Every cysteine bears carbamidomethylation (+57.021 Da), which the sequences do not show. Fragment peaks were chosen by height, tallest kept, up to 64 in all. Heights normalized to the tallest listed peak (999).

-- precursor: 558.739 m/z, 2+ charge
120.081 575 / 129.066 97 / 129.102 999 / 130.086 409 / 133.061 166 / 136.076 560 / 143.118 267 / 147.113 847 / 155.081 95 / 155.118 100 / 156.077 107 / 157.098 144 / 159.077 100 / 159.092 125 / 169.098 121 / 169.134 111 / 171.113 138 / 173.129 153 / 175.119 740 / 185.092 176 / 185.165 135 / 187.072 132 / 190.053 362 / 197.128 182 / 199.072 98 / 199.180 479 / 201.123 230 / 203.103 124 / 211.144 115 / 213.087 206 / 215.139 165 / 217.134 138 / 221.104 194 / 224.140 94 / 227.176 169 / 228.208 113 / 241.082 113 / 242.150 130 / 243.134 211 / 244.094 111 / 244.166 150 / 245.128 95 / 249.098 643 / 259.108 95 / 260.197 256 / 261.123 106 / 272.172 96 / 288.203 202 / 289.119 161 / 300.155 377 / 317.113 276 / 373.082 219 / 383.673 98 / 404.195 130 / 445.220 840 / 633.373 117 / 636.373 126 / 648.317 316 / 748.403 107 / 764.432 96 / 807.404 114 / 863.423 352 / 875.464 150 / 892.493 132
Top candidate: (+42.01)-M(+15.99)DDYM(+15.99)VLR
Confidence: 90%
Elemental formula: C46H73N11O17S2
Calculated monoisotopic mass: 1115.4627 Da
Bonds covered: 3 of 7
Protein: Serine/threonine-protein kinase Nek3 (NEK3, P51956)
Residues: 1-8
Neutral mass: 1115.463 Da
Peak identities: {"136.076": "Imm-Y", "175.119": "y1", "190.053": "b1", "241.082": "b2-CH4SO", "288.203": "y2", "633.373": "y5-CH4SO", "748.403": "y6-CH4SO", "863.423": "y7-CH4SO"}

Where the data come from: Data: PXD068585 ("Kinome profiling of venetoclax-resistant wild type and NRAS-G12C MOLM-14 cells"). Biological source: Homo sapiens. Experimental condition: strain: MOLM-14; material: cells; genotype: NRAS G12C; extract: multiplexed kinase inhibitor bead enrichment. The protease here was trypsin. Mass spectrometer: Q Exactive HF. Fragmentation method: HCD.